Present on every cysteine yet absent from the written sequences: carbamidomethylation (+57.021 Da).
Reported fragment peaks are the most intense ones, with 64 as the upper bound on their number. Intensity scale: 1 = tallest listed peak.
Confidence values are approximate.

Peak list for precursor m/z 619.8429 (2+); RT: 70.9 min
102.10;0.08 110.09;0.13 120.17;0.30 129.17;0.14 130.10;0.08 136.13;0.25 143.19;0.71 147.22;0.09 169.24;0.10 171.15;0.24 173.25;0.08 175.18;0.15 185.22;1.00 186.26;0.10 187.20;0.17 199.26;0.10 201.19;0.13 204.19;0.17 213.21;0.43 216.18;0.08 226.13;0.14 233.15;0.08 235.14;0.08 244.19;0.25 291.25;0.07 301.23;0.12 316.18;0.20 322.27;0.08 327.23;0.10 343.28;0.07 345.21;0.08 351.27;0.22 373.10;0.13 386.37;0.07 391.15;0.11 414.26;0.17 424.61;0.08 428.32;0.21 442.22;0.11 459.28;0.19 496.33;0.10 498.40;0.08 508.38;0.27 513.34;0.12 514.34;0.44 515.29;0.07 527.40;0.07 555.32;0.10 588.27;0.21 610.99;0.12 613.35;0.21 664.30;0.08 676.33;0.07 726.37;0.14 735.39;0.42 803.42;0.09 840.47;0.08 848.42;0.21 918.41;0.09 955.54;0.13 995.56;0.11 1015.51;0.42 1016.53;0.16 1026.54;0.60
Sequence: LVADNLVYFGK (99%)
Mods: none
Molecular formula: C59H91N13O16
Calculated mass: 1237.6707 Da
Precursor mass error: +0.5 ppm
Matched intensity: 40%
Cleavages seen: 9 of 10
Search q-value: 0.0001
Measured neutral mass: 1237.671 Da
Residues whose order the peaks leave open: L1-V2
Labelled peaks: a2 at 185.22 | y9 at 1026.54 | y4 at 514.34 | b2 at 213.21 | Imm-F at 120.17 | Imm-Y at 136.13 | y3 at 351.27 | y5 at 613.35 | y2 at 204.19 | y1-H2O at 129.17 | y6 at 726.37 | y8 at 955.54 | parent-H2O^2 at 610.99 | b5 at 513.34 | b5-NH3 or y4-H2O at 496.33 | y1 at 147.22 | y7 at 840.47 | y4 iso1 at 515.29

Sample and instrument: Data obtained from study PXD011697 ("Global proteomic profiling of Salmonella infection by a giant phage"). Origin (species): Salmonella phage SPN3US. The sample: material: cells; medium: M9CA medium with glucose. Protein cleavage by trypsin. Acquisition instrument: Orbitrap Fusion Lumos. Fragments were measured at unit resolution, so match them within 0.5 m/z.